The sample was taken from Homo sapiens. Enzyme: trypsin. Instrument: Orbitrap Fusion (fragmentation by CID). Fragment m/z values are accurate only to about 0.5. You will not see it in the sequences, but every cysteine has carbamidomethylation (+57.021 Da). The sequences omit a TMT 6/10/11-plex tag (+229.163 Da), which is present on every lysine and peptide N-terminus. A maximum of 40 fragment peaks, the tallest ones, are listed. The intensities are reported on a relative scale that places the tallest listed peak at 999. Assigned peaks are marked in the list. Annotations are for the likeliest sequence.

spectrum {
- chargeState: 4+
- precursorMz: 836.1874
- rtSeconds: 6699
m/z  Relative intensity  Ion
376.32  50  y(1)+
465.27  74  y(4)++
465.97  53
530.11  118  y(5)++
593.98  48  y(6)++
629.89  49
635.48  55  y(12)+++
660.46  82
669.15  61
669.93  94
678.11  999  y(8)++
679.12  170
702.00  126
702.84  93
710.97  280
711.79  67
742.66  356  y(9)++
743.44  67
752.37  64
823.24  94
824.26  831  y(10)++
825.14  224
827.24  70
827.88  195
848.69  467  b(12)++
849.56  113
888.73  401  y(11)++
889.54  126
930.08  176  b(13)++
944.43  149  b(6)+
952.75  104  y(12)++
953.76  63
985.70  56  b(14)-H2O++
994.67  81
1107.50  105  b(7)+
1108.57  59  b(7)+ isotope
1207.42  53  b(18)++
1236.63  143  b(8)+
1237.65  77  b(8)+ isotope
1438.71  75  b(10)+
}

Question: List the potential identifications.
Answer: IVEDEEYETTQEYEPAQEPVKK
Conf.: 0.99

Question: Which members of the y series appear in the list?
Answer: y1, y4, y5, y6, y8, y9, y10, y11 and y12.

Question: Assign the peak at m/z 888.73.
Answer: m/z 888.73 corresponds to y(11)++, i.e. the last 11 residues (EYEPAQEPVKK), charge 2+.

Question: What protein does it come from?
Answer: Pro-neuregulin-1, membrane-bound isoform (NRG1, Q02297), residues 519 to 540.

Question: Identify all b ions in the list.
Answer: b6, b7, b8, b10, b12, b13 and b18.